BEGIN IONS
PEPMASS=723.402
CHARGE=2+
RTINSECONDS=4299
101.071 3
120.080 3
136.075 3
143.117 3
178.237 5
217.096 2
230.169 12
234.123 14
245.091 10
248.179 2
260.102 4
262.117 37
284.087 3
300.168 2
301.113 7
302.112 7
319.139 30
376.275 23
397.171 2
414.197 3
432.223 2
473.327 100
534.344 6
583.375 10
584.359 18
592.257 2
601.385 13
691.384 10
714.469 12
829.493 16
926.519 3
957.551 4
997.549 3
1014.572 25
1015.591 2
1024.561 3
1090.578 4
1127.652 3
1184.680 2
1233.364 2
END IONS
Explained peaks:
y1 +K(tmt): 376.275
y2 +P: 473.327
y3 +Q: 601.385
y4 +I: 714.469
y5 +D: 829.493
y6 +Q: 957.551
y7 +G: 1014.572
y8 +I: 1127.652
y9 +G: 1184.680
b2 +NF: 262.117
b3 +G: 319.139
b4 +I: 432.223
y3-H2O: 583.375
y3-NH3: 584.359
y7-NH3: 997.549
b2-NH3: 245.091
b3-NH3: 302.112
a2: 234.123
int. GQD: 301.113
int. IGQD: 414.197
immonium Q: 101.071
immonium F: 120.080
tag ion: 230.169
Best candidate: NFGIGQDIQPK(tmt) - 0.99
PTMs: a TMT 6/10/11-plex tag on K11 | Elemental formula: C62[13C]4H105N16[15N]O19 | Backbone bonds with an ion: 9 of 10 | Taxon: Felis catus

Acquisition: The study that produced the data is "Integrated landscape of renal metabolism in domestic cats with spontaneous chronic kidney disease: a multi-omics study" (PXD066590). Sample species: Felis catus. Conditions of this sample: material: kidney cortex. Protease: trypsin. Tandem mass spectra were obtained on Orbitrap Fusion Lumos.